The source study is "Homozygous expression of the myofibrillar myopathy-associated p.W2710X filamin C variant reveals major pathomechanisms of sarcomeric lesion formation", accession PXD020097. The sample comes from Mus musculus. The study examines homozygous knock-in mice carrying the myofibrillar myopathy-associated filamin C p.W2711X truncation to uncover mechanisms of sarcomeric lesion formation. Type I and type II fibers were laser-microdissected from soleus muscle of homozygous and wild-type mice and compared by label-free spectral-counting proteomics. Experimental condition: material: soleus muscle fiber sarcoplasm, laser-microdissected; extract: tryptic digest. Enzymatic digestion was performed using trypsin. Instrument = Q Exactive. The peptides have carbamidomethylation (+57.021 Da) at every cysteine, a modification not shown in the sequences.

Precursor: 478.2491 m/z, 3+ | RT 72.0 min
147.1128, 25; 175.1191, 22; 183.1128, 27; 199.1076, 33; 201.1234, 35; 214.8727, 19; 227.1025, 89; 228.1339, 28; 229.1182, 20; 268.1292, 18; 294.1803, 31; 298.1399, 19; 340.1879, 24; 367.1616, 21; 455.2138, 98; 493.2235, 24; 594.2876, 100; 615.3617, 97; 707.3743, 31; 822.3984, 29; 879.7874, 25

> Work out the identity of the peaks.
147.1128 (y1); 183.1128 (b2-H2O); 201.1234 (b2); 294.1803 (y2); 298.1399 (APE internal); 340.1879 (PEL internal); 455.2138 (PELD internal); 594.2876 (y5); 707.3743 (y6); 822.3984 (y7)

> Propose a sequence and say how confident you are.
- LSAPELDIDANFK (99%)

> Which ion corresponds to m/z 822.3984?
The annotation at m/z 822.3984 is y7, which stands for the last 7 residues (DIDANFK), charge 1+.

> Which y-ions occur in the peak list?
y1, y2, y5, y6 and y7.

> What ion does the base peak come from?
m/z 594.2876 represents y5, namely the last 5 residues (DANFK), charge 1+.